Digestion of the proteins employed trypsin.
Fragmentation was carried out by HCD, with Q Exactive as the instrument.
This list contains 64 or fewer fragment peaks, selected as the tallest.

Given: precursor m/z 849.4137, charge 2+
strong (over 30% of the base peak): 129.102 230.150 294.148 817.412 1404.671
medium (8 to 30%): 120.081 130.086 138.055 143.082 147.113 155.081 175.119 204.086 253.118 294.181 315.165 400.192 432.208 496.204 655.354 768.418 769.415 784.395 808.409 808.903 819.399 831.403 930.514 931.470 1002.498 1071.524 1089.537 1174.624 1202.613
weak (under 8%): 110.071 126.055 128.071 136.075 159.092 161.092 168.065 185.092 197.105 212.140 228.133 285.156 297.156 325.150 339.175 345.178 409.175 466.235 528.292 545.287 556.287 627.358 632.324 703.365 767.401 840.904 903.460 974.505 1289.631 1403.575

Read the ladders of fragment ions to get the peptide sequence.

Precursor record: m/z 849.4137 | charge 2+ | neutral mass 1696.813 Da.

Beginning at water plus a proton (19.018), read the y ions from the C-terminus:
y1 147.113: +128.095 = K
y2 294.148: +147.035 = M(+15.99)
y3 409.175: +115.027 = D
y4 496.204: +87.029 = S
End of the y ladder to MH+: 1201.62 = a gap, not read here

The b ladder begins at 1.007 (a proton) and is read from the N-terminus:
b? 400.192: +399.185 = a gap, not read here
b? 556.287: +156.095 = a gap, perhaps R, or G + V
b? 655.354: +99.067 = V
b? 784.395: +129.041 = E
b? 931.470: +147.075 = F
b? 1002.498: +71.028 = A
b? 1089.537: +87.039 = S
b? 1202.613: +113.076 = L/I
b? 1289.631: +87.018 = S
b? 1404.671: +115.040 = D
What remains between the final b ion and the whole peptide (MH+, less water)? 275.14 = a gap, perhaps F + Q, or K + M(+15.99)

Partial sequence: <gap 399.185><gap 156.095>VEFASLSDM[Oxidation]K. Mass does not tell L from I, so L stands for either.

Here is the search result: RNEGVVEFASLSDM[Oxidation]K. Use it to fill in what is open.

- RNE: calculated 399.187, observed 399.185
- GV: calculated 156.090, observed 156.095
Its calculated mass is 1696.809 Da, and the precursor gives 1696.813.

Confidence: confident, 99%
Annotation: 817.41 p-CH4SO++; 1404.67 b13+; 294.15 y2+; 230.15 y2-CH4SO+; 129.10 y1-H2O+; 784.40 b7+; 147.11 y1+; 1002.50 b9+; 1089.54 b10+; 432.21 y4-CH4SO+; 1202.61 b11+; 1174.62 a11+; 120.08 immonium F; 655.35 b6+; 130.09 y1-NH3+; 496.20 y4+; 931.47 b8+; 1071.52 b10-H2O+; 400.19 b3+; 556.29 b5+; 345.18 y3-CH4SO+; 703.37 y7-CH4SO+; 974.51 a9+; 1289.63 b12+; 632.32 y6-CH4SO+; 840.90 p-NH3++; 627.36 a6+; 466.24 b8++; 409.18 y3+; 528.29 a5+